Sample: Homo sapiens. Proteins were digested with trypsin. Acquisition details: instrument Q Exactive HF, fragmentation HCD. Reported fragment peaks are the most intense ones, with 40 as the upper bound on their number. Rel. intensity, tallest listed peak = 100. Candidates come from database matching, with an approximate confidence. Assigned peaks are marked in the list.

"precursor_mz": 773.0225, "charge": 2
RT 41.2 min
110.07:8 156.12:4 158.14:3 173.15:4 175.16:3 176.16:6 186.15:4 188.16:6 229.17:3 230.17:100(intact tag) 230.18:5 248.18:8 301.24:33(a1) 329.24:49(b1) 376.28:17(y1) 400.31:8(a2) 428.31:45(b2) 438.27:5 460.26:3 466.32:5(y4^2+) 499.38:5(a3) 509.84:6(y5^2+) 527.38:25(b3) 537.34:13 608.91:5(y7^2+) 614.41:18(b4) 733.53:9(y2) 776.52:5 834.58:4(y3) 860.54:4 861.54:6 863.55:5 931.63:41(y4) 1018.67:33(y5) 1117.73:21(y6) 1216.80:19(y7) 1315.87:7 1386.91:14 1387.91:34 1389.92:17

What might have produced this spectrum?
* (tmt)-VVVSPTK(tmt)K(tmt): 0.99

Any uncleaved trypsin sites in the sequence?
1, namely after K7.

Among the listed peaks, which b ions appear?
b1, b2, b3 and b4.

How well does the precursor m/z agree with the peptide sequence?
The theoretical value, m/z 773.0208, yields a relative error of +2.2 ppm.